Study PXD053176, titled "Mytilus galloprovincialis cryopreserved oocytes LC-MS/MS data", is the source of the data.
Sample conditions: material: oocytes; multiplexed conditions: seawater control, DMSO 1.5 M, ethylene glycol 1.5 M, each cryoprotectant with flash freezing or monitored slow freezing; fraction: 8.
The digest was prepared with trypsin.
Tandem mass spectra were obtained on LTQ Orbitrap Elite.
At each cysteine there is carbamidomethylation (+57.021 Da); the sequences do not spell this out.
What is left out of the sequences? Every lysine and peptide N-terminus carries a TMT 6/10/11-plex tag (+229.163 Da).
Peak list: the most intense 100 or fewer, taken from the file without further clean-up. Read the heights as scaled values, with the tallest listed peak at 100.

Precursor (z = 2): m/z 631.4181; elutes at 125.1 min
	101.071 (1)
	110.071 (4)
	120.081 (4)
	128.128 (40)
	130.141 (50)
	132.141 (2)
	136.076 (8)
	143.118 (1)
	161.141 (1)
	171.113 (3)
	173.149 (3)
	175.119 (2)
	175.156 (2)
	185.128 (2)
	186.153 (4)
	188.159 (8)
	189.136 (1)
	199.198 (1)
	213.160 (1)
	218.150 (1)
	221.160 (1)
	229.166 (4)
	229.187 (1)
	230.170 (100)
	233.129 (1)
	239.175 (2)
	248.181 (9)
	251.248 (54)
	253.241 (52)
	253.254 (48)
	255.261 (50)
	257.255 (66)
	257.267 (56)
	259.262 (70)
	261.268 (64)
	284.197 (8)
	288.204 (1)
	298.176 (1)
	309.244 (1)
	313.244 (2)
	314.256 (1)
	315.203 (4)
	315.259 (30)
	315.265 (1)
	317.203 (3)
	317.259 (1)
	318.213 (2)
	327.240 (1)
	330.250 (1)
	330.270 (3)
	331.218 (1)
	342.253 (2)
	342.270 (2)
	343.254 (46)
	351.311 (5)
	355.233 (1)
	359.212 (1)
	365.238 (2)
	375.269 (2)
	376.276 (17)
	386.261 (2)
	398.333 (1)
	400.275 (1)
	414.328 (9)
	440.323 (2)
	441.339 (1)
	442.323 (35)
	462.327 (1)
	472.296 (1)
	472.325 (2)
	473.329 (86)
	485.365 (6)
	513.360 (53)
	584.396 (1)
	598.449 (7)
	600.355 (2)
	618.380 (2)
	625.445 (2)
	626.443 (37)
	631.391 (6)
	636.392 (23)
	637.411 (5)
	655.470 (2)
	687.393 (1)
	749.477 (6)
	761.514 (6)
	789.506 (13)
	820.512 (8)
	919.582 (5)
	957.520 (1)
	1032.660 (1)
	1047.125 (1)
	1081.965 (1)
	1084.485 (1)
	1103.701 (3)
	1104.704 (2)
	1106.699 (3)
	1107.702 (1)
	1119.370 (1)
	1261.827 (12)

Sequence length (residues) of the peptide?
A total of 7 residues.

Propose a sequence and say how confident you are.
1. LVALYPK (prob. 99%)

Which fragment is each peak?
reporter 128.128
reporter 130.141
imm Y 136.076
tag ion 230.170
internal VAL 284.197
a1 315.259
b1 343.254
y1 376.276
a2 414.328
b2 442.323
y2 473.329
a3 485.365
b3 513.360
a4 598.449
y3-H2O 618.380
b4 626.443
y3 636.392
y4 749.477
a5 761.514
b5 789.506
y5 820.512
y6 919.582
precursor 1261.827

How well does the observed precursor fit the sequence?
Error +0.4 ppm vs. calculated m/z 631.4178.

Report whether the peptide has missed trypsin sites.
Missed sites: 0.

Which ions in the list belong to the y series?
y1, y2, y3, y4, y5 and y6.

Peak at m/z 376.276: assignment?
Peak m/z 376.276 -> y1: the last residue (K), charge 1+.